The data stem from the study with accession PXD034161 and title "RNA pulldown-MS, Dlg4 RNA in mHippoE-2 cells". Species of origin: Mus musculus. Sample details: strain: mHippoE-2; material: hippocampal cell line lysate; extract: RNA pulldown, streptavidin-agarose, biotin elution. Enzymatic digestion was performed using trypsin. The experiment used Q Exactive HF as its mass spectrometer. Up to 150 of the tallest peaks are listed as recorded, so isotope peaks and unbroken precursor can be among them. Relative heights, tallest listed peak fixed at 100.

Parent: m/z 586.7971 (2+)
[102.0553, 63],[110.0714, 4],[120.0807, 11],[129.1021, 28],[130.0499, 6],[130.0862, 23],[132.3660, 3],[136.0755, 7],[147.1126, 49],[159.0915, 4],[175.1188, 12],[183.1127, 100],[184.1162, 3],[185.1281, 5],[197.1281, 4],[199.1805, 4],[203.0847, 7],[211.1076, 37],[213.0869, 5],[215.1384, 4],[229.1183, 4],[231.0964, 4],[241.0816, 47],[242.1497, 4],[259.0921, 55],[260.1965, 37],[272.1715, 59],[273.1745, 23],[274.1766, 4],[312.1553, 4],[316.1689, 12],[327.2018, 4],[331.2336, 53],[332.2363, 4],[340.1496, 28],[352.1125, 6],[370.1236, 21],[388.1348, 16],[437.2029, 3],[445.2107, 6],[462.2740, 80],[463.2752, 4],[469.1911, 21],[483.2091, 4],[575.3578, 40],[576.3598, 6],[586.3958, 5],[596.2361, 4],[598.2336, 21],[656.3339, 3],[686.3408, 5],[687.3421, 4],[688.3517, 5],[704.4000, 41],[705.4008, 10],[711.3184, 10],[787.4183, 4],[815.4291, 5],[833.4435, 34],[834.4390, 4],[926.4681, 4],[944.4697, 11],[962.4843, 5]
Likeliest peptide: [-17.0265]-QVEEEIMALK
Conf.: 0.99
Mods: cyclisation to pyroglutamate on the N-terminus
Formula: C51H85N11O18S
Theoretical neutral mass: 1171.5795 Da
Mass error: +0.1 ppm
Bonds covered: 8 of 9
Species: Mus musculus
Residues the ladder does not order: Q1-V2
Peak annotations: 102.0553 -> imm. E; 129.1021 -> y1-H2O; 130.0862 -> y1-NH3; 147.1126 -> y1; 183.1127 -> a2; 184.1162 -> a2 13C; 185.1281 -> internal AL; 203.0847 -> internal MA; 211.1076 -> b2; 229.1183 -> internal VE; 231.0964 -> internal EE-CO; 241.0816 -> internal EE-H2O; 259.0921 -> internal EE; 260.1965 -> y2; 312.1553 -> a3; 316.1689 -> internal IMA; 331.2336 -> y3; 332.2363 -> y3 13C; 340.1496 -> b3; 370.1236 -> internal EEE-H2O; 388.1348 -> internal EEE; 445.2107 -> internal EIMA; 462.2740 -> y4; 463.2752 -> y4 13C; 469.1911 -> b4; 575.3578 -> y5; 576.3598 -> y5 13C; 598.2336 -> b5; 704.4000 -> y6; 705.4008 -> y6 13C; 711.3184 -> b6; 815.4291 -> y7-H2O; 833.4435 -> y7; 944.4697 -> y8-H2O; 962.4843 -> y8